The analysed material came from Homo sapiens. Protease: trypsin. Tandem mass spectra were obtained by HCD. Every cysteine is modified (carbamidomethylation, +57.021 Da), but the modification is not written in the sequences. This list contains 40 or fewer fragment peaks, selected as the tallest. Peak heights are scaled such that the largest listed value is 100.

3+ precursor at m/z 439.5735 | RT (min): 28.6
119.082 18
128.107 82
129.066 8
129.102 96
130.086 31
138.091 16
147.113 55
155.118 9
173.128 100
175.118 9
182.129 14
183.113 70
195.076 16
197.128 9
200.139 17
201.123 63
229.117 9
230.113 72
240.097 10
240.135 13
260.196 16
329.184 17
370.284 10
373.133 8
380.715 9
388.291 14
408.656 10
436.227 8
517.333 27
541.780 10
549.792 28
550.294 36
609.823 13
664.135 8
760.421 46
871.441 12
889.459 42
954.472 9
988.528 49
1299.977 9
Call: VTQVENEEKLK [99%]
Mass error: +0.2 ppm
Matched intensity: 74%
Bonds covered: 8 of 10
Species: Homo sapiens
Residues the ladder does not order: V1-T2, N6-E7
Labelled peaks: 173.128 a2 | 129.102 y1-18 | 230.113 internal TQ | 183.113 b2-18 | 201.123 b2 | 147.113 y1 | 988.528 y8 | 760.421 y6 | 889.459 y7 | 550.294 y9-18^2 13C | 130.086 y1-17 | 549.792 y9-18^2 | 517.333 y4 | 329.184 b3 | 260.196 y2 | 388.291 y3 | 871.441 y7-18 | 229.117 internal VE | 380.715 y6^2 | 373.133 internal ENE | 436.227 y7-18^2